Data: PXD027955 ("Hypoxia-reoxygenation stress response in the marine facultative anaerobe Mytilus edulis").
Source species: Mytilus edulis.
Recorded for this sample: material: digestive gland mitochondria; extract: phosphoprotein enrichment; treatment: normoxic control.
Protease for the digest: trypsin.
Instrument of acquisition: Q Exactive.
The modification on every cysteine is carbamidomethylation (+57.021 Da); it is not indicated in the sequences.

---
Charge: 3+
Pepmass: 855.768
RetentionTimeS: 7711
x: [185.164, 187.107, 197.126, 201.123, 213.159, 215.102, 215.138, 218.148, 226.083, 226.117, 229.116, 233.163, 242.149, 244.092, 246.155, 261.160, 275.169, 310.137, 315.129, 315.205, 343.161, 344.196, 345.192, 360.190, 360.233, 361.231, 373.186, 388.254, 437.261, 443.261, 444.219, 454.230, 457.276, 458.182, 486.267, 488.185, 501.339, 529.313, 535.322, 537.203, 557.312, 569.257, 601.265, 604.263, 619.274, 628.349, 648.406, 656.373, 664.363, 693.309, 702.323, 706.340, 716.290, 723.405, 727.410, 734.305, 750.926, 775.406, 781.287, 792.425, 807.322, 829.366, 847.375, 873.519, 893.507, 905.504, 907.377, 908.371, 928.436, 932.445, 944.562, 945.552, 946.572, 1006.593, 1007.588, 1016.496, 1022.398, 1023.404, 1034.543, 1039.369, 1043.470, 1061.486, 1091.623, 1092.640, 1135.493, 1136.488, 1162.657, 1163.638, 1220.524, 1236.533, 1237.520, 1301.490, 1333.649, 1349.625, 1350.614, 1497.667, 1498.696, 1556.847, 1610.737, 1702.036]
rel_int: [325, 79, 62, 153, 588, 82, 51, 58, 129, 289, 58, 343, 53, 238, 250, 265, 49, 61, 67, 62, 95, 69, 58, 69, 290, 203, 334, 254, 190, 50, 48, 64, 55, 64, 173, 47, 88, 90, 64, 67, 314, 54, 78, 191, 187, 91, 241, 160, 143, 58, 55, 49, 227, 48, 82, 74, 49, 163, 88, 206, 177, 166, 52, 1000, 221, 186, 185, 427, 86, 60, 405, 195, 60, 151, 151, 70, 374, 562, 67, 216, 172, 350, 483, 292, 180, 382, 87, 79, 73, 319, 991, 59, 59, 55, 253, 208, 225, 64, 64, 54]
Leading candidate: EVKDM[Oxidation]DIVDVNEAFAPQFLAVAK [99%]
Modified residues: oxidation on M5
Elemental formula: C115H181N27O37S
Cleavages seen: 13 of 22
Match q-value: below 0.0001
Precursor neutral mass: 2564.282 Da
Annotated peaks:
y8 873.519
y10 1091.623
y9 944.562
b9 1061.486
int(PQF) 373.186
y4 388.254
y6 648.406
b6-H2O 716.290
y8 2+ 437.261
b5 619.274
int(PQFL) 486.267
b9-H2O 1043.470
b7-H2O 829.366
int(PQFLAV) 656.373
a2 201.123
int(VNE) 343.161
y5 501.339
y11 1162.657
b8-H2O 928.436
b5-H2O 601.265
b6 734.305
int(NEA) 315.129
b4-H2O 454.230
b5 2+ 310.137
b2 229.116
b12-H2O 2+ 693.309
y2 218.148
b12 2+ 702.323
int(AVA) 242.149
b7 847.375
Probably co-isolated: VLFITLDTSDEDNAR (2+), giving b2 213.159, y2 246.155, y5 604.263, y8 907.377, y9 1022.398, y11 1236.533